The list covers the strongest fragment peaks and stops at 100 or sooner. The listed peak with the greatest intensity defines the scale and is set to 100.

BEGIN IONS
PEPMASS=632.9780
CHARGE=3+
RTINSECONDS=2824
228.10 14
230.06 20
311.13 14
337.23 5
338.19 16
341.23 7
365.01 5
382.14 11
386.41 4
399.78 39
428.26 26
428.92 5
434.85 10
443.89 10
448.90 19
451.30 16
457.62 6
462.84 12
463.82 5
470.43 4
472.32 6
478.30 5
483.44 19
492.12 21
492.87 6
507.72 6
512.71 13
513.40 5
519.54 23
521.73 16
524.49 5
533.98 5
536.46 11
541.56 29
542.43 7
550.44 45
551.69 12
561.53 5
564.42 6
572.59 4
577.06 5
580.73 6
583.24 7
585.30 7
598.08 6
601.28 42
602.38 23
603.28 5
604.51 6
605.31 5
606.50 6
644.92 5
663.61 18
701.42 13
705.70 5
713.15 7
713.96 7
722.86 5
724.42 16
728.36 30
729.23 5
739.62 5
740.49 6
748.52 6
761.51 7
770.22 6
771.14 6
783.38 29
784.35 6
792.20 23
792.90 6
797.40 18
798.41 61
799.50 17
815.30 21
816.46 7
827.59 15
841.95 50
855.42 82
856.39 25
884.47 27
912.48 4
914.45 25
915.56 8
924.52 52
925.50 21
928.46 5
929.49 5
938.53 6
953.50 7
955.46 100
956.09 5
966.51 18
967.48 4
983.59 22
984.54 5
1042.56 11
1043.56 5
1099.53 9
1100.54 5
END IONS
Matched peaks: 701.42 is y6 | 798.41 is y7 +P | 399.78 is y7^2 | 855.42 is y8 +G | 428.26 is y8^2 | 983.59 is y9 +Q | 492.12 is y9^2 | 728.36 is b6 | 815.30 is b7 +S | 914.45 is b8 +V | 1042.56 is b9 +Q | 521.73 is b9^2 | 1099.53 is b10 +G | 550.44 is b10^2 | 827.59 is b15^2 | 341.23 is y3-NH3 | 483.44 is y9-H2O^2 | 797.40 is b7-H2O | 448.90 is b8-H2O^2 | 729.23 is b6 M+1 | 799.50 is y7 M+1 | 816.46 is b7 M+1 | 856.39 is y8 M+1 | 915.56 is b8 M+1 | 984.54 is y9 M+1 | 1043.56 is b9 M+1 | 1100.54 is b10 M+1
Peptide candidates:
1. LHGC[+57.0215]FLSVQGPVDENPK: almost certain
Chemical formula: C83H129N23O26S
Monoisotopic mass: 1895.9200 Da
Mass error: -4.1 ppm
Share of listed intensity explained: 39%
Cleavages seen: 7 of 16
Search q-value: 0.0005
Measured neutral mass: 1895.912 Da

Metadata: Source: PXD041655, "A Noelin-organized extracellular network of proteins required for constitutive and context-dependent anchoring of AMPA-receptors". Species in the dataset: Mus musculus and Rattus norvegicus. Sample details: method: Orbitrap Elite, nanoLC-MS/MS, CID top-10, positive; genotype: wild type; treatment: affinity purification with anti-GluA1-4 antibody mix. The enzyme used for digestion was trypsin. The experiment used CID for fragmentation. The fragment scans are low resolution (about ±0.5 m/z).